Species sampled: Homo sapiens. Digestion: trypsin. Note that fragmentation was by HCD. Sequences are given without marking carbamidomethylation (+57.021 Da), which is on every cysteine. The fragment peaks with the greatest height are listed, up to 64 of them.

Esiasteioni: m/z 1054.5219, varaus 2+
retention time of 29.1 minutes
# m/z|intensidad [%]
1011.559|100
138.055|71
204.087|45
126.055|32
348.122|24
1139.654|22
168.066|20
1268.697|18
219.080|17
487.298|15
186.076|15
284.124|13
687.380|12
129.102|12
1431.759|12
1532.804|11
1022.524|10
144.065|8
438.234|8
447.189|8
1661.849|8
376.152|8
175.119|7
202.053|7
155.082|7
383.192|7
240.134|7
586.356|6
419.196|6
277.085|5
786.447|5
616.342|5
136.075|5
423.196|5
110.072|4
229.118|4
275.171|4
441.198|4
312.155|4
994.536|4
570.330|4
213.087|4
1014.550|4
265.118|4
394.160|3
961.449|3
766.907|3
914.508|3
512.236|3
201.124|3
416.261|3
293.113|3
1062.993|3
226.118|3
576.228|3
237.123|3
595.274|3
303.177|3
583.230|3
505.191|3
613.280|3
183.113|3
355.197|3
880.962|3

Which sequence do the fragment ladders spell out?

The precursor's neutral mass is 2107.029 Da, given m/z 1054.5219 and charge 2+.

Reading the y ions from the C-terminus, with water plus a proton (19.018) as the start:
y1 175.119: +156.101 = R
y2 303.177: +128.058 = Q
y3 416.261: +113.084 = L/I
y4 487.298: +71.037 = A
y5 616.342: +129.044 = E
y6 687.380: +71.038 = A
y7 786.447: +99.067 = V
y8 914.508: +128.061 = Q
y9 1011.559: +97.051 = P
y10 1139.654: +128.095 = K
y11 1268.697: +129.043 = E
y12 1431.759: +163.062 = Y
y13 1532.804: +101.045 = T
y14 1661.849: +129.045 = E
The whole peptide (MH+) lies 446.19 above the last y ion, matching a gap that this step does not resolve

Reading from the N-terminal end, the b series starts at a proton (1.007):
b2 219.080: +218.073 = a gap that fits A + M(+15.99), or M + S (order open)
b3 348.122: +129.042 = E
b4 447.189: +99.067 = V
b5 576.228: +129.039 = E

Sequence with mass gaps: <gap 218.073>EVETYEKPQVAEALQR. Read L as L or I.

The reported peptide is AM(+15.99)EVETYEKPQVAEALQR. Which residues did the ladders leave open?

218.073: AM(+15.99), 218.073 by calculation
Whole peptide: calculated 2107.026 Da, measured 2107.029.

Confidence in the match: near certain
Fragment annotation: 136.075 imm. Y | 155.082 b2-CH4SO | 175.119 y1 | 201.124 int. EV-CO | 219.080 b2 | 226.118 int. PQ | 229.118 int. EV | 237.123 int. TY-CO | 265.118 int. TY | 277.085 int. M(+15.99)E | 284.124 b3-CH4SO | 293.113 int. YE | 303.177 y2 | 348.122 b3 | 355.197 int. EKP | 376.152 int. M(+15.99)EV | 383.192 b4-CH4SO | 394.160 int. ETY | 416.261 y3 | 419.196 a4 | 447.189 b4 | 487.298 y4 | 512.236 b5-CH4SO | 570.330 y10++ | 576.228 b5 | 613.280 b6-CH4SO | 616.342 y5 | 687.380 y6 | 766.907 y13++ | 786.447 y7 | 880.962 y15++ | 914.508 y8 | 994.536 y9-NH3 | 1011.559 y9 | 1022.524 prec-CH4SO++ | 1139.654 y10 | 1268.697 y11 | 1431.759 y12 | 1532.804 y13 | 1661.849 y14